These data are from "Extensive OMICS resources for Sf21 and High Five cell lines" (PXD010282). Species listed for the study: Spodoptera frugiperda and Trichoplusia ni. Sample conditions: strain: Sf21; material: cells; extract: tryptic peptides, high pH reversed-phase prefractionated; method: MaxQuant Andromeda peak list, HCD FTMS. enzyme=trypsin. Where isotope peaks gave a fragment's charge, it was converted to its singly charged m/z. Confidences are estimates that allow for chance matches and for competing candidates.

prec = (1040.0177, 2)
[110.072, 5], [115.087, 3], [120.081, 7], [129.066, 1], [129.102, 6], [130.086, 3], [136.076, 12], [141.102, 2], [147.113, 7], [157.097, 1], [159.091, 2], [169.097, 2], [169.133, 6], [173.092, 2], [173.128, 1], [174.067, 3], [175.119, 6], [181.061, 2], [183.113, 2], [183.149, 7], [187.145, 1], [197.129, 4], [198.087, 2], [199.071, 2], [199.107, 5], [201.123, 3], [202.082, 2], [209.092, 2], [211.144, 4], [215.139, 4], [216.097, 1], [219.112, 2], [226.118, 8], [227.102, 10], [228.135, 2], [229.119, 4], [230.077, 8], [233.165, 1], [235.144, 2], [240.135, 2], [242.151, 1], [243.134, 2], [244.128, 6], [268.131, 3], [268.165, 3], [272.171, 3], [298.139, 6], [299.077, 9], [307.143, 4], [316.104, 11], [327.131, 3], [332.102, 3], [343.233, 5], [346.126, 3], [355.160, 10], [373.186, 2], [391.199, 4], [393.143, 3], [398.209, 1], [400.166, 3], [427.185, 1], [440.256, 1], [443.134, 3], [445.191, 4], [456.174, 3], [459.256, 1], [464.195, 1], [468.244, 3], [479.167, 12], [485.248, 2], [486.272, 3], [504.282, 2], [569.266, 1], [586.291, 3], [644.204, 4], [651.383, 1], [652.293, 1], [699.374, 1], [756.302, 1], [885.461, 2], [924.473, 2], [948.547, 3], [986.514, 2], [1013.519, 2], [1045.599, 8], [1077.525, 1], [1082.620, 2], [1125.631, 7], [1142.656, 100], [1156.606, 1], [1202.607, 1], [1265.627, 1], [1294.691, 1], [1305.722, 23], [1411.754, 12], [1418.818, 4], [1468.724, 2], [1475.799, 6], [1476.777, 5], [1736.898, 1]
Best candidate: GGSQC(+57.02)NGLYPPPSLYSLLR
Confidence in the match: 0.99
Modifications: carbamidomethylation on C5 | Theoretical neutral mass: 2078.0255 Da | Mass error: -2.2 ppm | Cleavages seen: 9 of 18 | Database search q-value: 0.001 | Stretches of unproven order: G1-S3, Q4-N6, P12-L14, Y15-L18
Peak identities: 136.076 imm Y | 175.119 y_1 | 202.082 b_3 | 332.102 int C(+57.02)NG | 644.204 b_7-NH3 | 651.383 y_5 | 756.302 b_8-H2O | 948.547 y_8 | 1045.599 y_9 | 1125.631 y_10-NH3 | 1142.656 y_10 | 1305.722 y_11 | 1418.818 y_12 | 1475.799 y_13